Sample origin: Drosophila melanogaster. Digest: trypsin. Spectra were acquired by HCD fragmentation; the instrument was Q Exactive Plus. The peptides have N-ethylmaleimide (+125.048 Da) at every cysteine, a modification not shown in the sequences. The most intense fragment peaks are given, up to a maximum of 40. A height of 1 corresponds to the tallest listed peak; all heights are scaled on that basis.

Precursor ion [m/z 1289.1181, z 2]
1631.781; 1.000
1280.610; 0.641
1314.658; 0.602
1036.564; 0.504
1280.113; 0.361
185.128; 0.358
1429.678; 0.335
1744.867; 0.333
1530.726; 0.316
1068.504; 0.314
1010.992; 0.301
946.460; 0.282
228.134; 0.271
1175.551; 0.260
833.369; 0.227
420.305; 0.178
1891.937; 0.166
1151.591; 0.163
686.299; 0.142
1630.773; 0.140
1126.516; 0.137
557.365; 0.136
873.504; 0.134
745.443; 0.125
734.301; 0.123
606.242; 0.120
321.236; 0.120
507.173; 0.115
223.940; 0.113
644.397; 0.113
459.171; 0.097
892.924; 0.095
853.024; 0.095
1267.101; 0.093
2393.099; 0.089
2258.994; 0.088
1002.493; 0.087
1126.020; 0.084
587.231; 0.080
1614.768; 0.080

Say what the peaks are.
185.128 y(1) +R[+10.0083] | 321.236 y(2) +K[+8.0142] | 420.305 y(3) +V | 557.365 y(4) +H | 644.397 y(5) +S | 745.443 y(6) +T | 873.504 y(7) +Q | 1036.564 y(8) +Y | 1151.591 y(9) +D | 1314.658 y(10) +Y | 1429.678 y(11) +D | 1530.726 y(12) +T | 1631.781 y(13) +T | 1744.867 y(14) +I | 1891.937 y(15) +F | 1010.992 y(16)²⁺ +E | 1068.504 y(17)²⁺ +D | 1126.020 y(18)²⁺ +D | 1175.551 y(19)²⁺ +V | 228.134 b(2) +VQ | 686.299 b(6) | 833.369 b(7) +F | 946.460 b(8) +I | 2393.099 b(20) | 1280.113 precursor-H2O²⁺ | 1280.610 precursor-NH3²⁺ | 459.171 internal VDDE | 507.173 internal DDEF | 1126.516 y(18)²⁺+i

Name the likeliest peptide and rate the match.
{"VQVDDEFITTDYDYQTSHVK[+8.0142]R[+10.0083]": "secure"}